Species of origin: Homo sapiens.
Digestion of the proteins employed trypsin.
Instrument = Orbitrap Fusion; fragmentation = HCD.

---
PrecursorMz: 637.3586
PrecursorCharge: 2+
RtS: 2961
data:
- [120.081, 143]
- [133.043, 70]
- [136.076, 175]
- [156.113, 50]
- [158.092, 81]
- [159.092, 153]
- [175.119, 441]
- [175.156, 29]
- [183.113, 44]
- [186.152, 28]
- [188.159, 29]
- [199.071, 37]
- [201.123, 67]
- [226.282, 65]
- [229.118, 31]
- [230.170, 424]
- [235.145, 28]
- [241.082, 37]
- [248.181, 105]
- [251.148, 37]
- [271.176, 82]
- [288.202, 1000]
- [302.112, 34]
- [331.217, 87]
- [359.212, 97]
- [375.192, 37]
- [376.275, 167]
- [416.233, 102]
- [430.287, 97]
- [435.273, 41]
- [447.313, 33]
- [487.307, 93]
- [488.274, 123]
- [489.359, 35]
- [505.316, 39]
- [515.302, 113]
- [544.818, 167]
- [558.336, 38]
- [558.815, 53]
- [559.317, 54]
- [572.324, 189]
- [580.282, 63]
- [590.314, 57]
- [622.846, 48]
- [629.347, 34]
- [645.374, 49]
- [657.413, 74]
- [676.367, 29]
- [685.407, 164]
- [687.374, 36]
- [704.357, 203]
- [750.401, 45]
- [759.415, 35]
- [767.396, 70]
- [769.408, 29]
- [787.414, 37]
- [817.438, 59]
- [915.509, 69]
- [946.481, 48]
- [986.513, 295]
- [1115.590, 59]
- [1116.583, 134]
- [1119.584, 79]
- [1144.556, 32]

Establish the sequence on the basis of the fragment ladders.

A neutral mass of 1272.703 Da follows from the precursor at m/z 637.3586 with charge 2+.

We read the y series from the C-terminus, starting from water plus a proton (19.018):
y1 175.119: +156.101 = R
y2 288.202: +113.083 = L/I
y? 759.415: +471.213 = an open gap
y? 915.509: +156.094 = a gap, perhaps R, or G + V
Between the last y ion and the whole peptide (MH+): 358.20 = E with the terminal +229.16

b ladder (N-terminus first), start = proton (1.007):
b1 359.212: +358.205 = E with the terminal +229.16
b2 416.233: +57.021 = G
b3 515.302: +99.069 = V
b4 572.324: +57.022 = G
b5 685.407: +113.083 = L/I
b7 986.513: +301.106 = a gap, perhaps D + W
Subtracting water and the last b ion from MH+: 269.19 = a gap, perhaps L/I + R

So far the sequence reads [TMT6plex]-EGVGL<301.106>LR, with masses in place of the unread parts. I and L are not distinguished.

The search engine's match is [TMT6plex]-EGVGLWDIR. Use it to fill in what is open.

WD weighs 301.106, for the gap of 301.106.
Calculated mass 1272.703 Da; observed 1272.703 Da.

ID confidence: 99%
Explained peaks:
mz,ion
158.09,y1-17
159.09,immonium W
175.12,y1
201.12,DI-28 internal
229.12,DI internal
230.17,whole tag
271.18,y2-17
288.20,y2
302.11,WD internal
331.22,a1
359.21,b1
416.23,b2
487.31,a3
515.30,b3
572.32,b4
657.41,a5
685.41,b5
759.42,y6
915.51,y8
986.51,b7